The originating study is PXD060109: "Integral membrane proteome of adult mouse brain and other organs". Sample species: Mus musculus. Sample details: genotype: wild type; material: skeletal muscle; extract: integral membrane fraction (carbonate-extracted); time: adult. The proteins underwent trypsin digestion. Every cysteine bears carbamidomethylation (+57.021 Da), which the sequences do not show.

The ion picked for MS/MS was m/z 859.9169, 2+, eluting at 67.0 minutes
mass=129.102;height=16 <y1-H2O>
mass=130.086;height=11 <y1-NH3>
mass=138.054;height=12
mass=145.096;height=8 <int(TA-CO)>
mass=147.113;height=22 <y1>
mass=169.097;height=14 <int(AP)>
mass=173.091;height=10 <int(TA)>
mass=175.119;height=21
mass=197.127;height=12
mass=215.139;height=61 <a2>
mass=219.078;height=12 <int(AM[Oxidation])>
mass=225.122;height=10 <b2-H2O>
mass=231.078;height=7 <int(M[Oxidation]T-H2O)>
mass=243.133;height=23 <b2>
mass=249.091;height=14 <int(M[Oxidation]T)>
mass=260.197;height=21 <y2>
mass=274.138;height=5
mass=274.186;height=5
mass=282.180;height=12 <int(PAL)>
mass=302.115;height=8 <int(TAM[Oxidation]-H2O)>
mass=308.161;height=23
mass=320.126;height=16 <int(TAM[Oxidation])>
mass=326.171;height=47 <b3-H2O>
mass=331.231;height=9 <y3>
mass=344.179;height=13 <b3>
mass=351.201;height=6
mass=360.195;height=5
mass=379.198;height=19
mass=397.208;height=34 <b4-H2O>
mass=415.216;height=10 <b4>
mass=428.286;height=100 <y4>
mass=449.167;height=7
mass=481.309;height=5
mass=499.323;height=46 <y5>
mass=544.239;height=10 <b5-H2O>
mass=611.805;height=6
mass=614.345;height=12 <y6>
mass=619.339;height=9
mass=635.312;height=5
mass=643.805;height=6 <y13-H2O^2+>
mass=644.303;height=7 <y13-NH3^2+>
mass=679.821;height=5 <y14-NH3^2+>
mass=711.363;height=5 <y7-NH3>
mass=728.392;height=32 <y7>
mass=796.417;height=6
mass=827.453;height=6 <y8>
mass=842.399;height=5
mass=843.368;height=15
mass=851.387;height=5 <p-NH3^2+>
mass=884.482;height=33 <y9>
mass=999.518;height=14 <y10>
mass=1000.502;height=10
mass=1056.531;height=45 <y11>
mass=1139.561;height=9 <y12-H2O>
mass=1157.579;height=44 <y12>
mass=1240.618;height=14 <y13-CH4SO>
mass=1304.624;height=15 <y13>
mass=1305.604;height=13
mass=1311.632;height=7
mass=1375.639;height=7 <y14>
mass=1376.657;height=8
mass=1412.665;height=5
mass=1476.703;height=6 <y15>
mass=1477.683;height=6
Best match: EITAM[Oxidation]TGDGVNDAPALK, probability 99%
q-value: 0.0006
Order taken from the database: E1-I2